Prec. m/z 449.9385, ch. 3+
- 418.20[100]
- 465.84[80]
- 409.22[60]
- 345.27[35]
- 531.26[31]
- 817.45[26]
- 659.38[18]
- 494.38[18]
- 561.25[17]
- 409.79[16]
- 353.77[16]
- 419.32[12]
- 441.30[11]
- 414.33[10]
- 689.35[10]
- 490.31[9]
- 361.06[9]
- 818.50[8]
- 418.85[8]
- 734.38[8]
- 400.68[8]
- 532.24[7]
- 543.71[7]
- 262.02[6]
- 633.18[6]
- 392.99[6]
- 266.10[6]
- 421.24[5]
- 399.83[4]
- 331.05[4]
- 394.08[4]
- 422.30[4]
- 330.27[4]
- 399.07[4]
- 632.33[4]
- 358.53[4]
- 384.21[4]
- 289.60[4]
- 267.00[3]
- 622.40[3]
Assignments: 262.02 y2, 361.06 y3, 418.20 y4, 531.26 y5, 266.10 y5 2+, 659.38 y6, 330.27 y6 2+, 490.31 b2, 561.25 b3, 689.35 b4, 345.27 b4 2+, 817.45 b5, 409.22 b5 2+, 465.84 b6 2+, 494.38 b7 2+, 543.71 b8 2+, 532.24 y5 iso1, 818.50 b5 iso1
Peptide candidates:
1. (+229.16)-FIAQQLGVSR (confidence 99%)
Elemental formula: C58[13C]4H103N16[15N]O16
Matched intensity: 75%
Bonds covered: 7 of 9
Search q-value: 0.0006
Protein: Ribosomal small subunit pseudouridine synthase A (rsuA, P0AA45)
Order taken from the database: F1-I2, S9-R10

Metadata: This one is from Escherichia coli. Recorded for this sample: strain: DH5-alpha; material: cell lysate digest; medium: LB broth. Protein digestion was performed with trypsin. Instrument: Orbitrap Fusion, CID. Low-resolution MS/MS; allow 0.5 m/z on fragment masses.